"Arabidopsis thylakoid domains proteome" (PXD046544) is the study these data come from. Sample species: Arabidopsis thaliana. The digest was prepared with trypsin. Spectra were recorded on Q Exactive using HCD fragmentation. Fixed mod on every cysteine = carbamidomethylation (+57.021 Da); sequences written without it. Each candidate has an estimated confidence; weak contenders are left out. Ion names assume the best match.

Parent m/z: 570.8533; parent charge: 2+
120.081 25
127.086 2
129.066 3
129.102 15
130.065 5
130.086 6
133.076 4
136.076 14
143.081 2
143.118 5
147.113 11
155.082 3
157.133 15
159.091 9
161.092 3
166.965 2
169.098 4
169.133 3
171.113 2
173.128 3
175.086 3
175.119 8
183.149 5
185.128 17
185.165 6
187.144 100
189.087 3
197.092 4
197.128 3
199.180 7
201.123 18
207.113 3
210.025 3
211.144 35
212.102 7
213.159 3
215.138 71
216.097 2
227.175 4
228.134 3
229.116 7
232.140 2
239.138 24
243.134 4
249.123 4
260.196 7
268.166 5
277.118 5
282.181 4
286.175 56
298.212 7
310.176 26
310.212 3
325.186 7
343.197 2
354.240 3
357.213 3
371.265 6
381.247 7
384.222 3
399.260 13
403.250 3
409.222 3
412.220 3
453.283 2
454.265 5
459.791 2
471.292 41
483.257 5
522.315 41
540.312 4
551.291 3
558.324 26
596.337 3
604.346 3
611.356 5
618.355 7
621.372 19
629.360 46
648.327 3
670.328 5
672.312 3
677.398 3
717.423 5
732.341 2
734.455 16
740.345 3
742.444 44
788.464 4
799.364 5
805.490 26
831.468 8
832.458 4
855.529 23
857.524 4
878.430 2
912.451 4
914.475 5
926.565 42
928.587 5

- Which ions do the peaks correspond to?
  - y_1+, 147.113
- y_2+, 260.196
- y_4+, 471.292
- y_5+, 558.324
- y_6+, 629.360
- y_7+, 742.444
- y_8+, 855.529
- y_9+, 926.565
- b_2+, 215.138
- b_3+, 286.175
- b_4+, 399.260
- y_1-H2O+, 129.102
- y_1-NH3+, 130.086
- y_3-NH3+, 357.213
- y_4-H2O+, 453.283
- y_4-NH3+, 454.265
- y_5-H2O+, 540.312
- y_6-H2O+, 611.356
- b_2-H2O+, 197.128
- b_3-H2O+, 268.166
- b_4-H2O+, 381.247
- a_2+, 187.144
- a_4+, 371.265
- int. LA-CO, 157.133
- int. LA, 185.128
- int. LL-CO, 199.180
- int. PN, 212.102
- int. LL, 227.175
- int. NL, 228.134
- int. LAL, 298.212
- int. PNL, 325.186
- int. SPNL, 412.220

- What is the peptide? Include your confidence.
  1. TLALLASPNLK	high, 99%